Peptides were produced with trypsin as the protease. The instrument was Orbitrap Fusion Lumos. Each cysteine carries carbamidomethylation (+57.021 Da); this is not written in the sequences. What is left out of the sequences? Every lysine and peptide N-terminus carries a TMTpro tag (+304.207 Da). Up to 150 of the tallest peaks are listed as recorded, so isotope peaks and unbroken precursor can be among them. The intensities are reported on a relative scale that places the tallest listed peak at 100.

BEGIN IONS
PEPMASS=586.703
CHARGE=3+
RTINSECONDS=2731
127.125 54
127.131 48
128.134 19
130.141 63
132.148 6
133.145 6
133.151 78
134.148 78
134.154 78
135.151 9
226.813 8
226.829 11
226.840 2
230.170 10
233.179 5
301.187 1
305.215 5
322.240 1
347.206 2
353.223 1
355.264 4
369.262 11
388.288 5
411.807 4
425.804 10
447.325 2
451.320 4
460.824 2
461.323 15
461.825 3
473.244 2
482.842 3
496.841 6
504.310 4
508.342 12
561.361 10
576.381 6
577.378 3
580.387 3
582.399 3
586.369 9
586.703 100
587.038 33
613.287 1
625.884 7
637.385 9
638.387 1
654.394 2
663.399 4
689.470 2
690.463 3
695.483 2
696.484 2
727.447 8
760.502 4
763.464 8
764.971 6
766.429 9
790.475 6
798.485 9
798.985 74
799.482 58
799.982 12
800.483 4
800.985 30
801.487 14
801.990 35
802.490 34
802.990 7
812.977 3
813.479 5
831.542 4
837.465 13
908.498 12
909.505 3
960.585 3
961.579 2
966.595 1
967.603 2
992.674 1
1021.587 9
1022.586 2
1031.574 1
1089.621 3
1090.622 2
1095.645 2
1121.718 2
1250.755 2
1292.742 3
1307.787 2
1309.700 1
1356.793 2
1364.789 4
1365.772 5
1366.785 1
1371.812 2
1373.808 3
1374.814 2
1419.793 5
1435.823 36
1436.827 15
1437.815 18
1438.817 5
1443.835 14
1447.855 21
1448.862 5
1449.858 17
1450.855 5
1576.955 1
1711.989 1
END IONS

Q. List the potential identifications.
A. KIAAEEGK
ID confidence: very high

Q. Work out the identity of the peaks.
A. 127.125 (reporter ion) | 127.131 (reporter ion) | 128.134 (reporter ion) | 130.141 (reporter ion) | 132.148 (reporter ion) | 133.145 (reporter ion) | 133.151 (reporter ion) | 134.148 (reporter ion) | 134.154 (reporter ion) | 135.151 (reporter ion) | 305.215 (cleaved tag) | 369.262 (b1++) | 425.804 (b2++) | 451.320 (y1) | 461.323 (b3++) | 461.825 (b3++ isotope) | 496.841 (b4++) | 508.342 (y2) | 561.361 (b5++) | 586.703 (precursor+++) | 587.038 (precursor+++ isotope) | 625.884 (b6++) | 637.385 (y3) | 638.387 (y3 isotope) | 654.394 (b7++) | 766.429 (y4) | 837.465 (y5) | 908.498 (y6) | 909.505 (y6 isotope) | 992.674 (b4) | 1021.587 (y7) | 1022.586 (y7 isotope) | 1121.718 (b5) | 1250.755 (b6) | 1307.787 (b7)